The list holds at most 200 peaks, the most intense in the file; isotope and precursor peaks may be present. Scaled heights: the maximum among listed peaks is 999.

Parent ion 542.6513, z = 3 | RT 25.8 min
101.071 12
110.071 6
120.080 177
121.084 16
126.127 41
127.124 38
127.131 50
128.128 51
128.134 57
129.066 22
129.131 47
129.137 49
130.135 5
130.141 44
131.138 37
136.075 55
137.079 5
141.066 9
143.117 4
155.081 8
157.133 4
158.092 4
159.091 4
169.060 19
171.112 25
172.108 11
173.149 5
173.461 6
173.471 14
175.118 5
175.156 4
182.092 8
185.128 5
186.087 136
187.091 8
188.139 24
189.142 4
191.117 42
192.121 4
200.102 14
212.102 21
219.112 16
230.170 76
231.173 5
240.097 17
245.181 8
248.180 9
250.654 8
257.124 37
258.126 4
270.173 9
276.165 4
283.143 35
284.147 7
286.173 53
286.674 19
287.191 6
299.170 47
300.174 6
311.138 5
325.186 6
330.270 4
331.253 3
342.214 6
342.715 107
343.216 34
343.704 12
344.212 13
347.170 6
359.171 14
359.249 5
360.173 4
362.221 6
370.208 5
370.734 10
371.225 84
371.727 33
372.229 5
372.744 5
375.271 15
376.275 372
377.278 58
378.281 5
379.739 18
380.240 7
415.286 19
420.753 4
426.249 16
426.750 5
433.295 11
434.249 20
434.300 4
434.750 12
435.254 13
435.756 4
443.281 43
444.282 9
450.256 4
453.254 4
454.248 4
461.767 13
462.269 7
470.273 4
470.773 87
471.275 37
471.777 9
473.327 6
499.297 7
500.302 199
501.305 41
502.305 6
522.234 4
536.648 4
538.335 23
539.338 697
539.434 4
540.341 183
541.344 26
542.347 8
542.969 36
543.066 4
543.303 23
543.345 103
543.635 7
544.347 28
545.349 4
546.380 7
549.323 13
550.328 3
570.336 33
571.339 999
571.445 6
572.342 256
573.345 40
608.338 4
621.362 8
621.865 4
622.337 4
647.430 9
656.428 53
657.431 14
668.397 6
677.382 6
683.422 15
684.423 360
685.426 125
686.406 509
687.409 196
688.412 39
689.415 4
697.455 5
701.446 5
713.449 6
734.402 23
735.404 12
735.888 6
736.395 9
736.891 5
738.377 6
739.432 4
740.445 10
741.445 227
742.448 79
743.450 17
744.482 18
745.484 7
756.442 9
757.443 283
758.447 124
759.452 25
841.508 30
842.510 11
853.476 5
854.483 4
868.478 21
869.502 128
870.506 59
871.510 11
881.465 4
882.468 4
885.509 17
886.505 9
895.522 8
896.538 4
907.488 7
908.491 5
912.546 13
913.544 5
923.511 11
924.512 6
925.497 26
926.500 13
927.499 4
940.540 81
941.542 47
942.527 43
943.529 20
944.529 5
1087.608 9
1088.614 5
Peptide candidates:
#1 [TMT6plex]-GGVGALGQAFYK[TMT6plex] (confidence 99%)
Mods: a TMT 6/10/11-plex tag on the N-terminus and a TMT 6/10/11-plex tag on K12
Theoretical neutral mass: 1624.9343 Da
Matched intensity: 85%
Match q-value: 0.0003
From protein: Mitochondrial import inner membrane translocase subunit TIM14 (CTHT_0025290, G0S5X7)
Measured neutral mass: 1624.932 Da
Order taken from the database: none
Ions assigned:
- 101.071: immonium Q
- 120.080: immonium F
- 121.084: immonium F+i
- 126.127: reporter ion
- 127.124: reporter ion
- 127.131: reporter ion
- 128.128: reporter ion
- 128.134: reporter ion
- 129.066: GA internal
- 129.131: reporter ion
- 129.137: reporter ion
- 130.135: reporter ion
- 130.141: reporter ion
- 131.138: reporter ion
- 136.075: immonium Y
- 137.079: immonium Y+i
- 143.117: LG-28 internal
- 157.133: AL-28 internal
- 158.092: GQ-28 internal
- 171.112: LG internal
- 172.108: QA-28 internal
- 185.128: AL internal
- 186.087: GQ internal
- 187.091: GQ internal+i
- 191.117: AF-28 internal
- 192.121: AF-28 internal+i
- 200.102: QA internal
- 219.112: AF internal
- 230.170: tag ion
- 231.173: tag ion+i
- 257.124: GQA internal
- 258.126: GQA internal+i
- 270.173: y2^2
- 283.143: FY-28 internal
- 284.147: FY-28 internal+i
- 287.191: b1
- 299.170: LGQ internal
- 300.174: LGQ internal+i
- 311.138: FY internal
- 343.704: y3^2
- 344.212: b2
- 347.170: QAF internal
- 359.249: y1-17
- 370.208: ALGQ internal
- 376.275: y1
- 377.278: y1+i
- 378.281: y1+2i
- 415.286: a3
- 443.281: b3
- 444.282: b3+i
- 500.302: b4
- 501.305: b4+i
- 502.305: b4+2i
- 536.648: precursor-18^3
- 539.338: y2
- 540.341: y2+i
- 541.344: y2+2i
- 542.347: y2+3i
- 543.345: a5
- 544.347: a5+i
- 545.349: a5+2i
- 571.339: b5
- 572.342: b5+i
- 573.345: b5+2i
- 656.428: a6
- 657.431: a6+i
- 668.397: y3-18
- 684.423: b6
- 685.426: b6+i
- 686.406: y3
- 687.409: y3+i
- 688.412: y3+2i
- 689.415: y3+3i
- 713.449: a7
- 739.432: y4-18
- 741.445: b7
- 742.448: b7+i
- 743.450: b7+2i
- 757.443: y4
- 758.447: y4+i
- 759.452: y4+2i
- 841.508: a8
- 842.510: a8+i
- 868.478: y5-17
- 869.502: b8
- 870.506: b8+i
- 871.510: b8+2i
- 885.509: y5
- 886.505: y5+i
- 912.546: a9
- 913.544: a9+i
- 923.511: b9-17
- 924.512: b9-17+i
- 925.497: y6-17
- 926.500: y6-17+i
- 927.499: y6-17+2i
- 940.540: b9
- 941.542: b9+i
- 942.527: y6
- 943.529: y6+i
- 944.529: y6+2i
- 1087.608: b10
- 1088.614: b10+i

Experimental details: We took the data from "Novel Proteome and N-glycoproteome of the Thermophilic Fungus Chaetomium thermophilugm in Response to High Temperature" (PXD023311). Species: Thermochaetoides thermophila. Conditions of this sample: strain: CGMCC 3.17990; material: mycelium; medium: CCM medium; time: 3 days growth; temperature: 30, 50 and 55 °C mixed in one TMT set; fraction: 7. The enzyme used for digestion was trypsin. Recorded with HCD fragmentation (instrument: Q Exactive Plus).